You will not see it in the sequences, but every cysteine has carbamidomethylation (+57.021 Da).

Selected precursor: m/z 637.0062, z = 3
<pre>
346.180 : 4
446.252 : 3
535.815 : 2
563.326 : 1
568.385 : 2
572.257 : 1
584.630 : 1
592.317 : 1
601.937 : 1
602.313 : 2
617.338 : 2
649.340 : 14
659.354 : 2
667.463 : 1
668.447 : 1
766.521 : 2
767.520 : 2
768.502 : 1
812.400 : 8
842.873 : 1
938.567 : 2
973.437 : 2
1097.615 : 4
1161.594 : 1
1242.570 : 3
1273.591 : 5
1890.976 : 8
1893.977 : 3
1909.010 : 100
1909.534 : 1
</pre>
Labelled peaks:
  346.18 y3 +GNR
  592.32 y5 +FV
  649.34 y6 +G
  812.40 y7 +Y
  572.26 y10^2+ +GNC
  1242.57 y11 +V
  568.39 b6
  667.46 b7 +V
  766.52 b8 +V
  1097.62 b11 +GNC
  659.35 b13^2+ +YG
  1909.01 p
Proposed peptide: IGKIGVVVGNCYGFVGNR, probability 0.90
Chemical formula: C85H137N25O23S
Theoretical neutral mass: 1908.0040 Da
Bonds covered: 7 of 17
Protein match: Peroxisomal bifunctional enzyme (Ehhadh, Q9DBM2)
Taxon: Mus musculus

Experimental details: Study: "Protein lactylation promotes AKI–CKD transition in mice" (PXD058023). Sampled organism(s): Mus musculus. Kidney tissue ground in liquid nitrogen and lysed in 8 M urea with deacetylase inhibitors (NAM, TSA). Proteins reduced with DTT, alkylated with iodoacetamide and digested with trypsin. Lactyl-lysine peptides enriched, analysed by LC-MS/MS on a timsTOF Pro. Experimental condition: material: kidney. The proteins underwent trypsin digestion. Instrument for these spectra: timsTOF Pro. Fragment m/z values are singly charged equivalents where a charge could be assigned, and as recorded otherwise.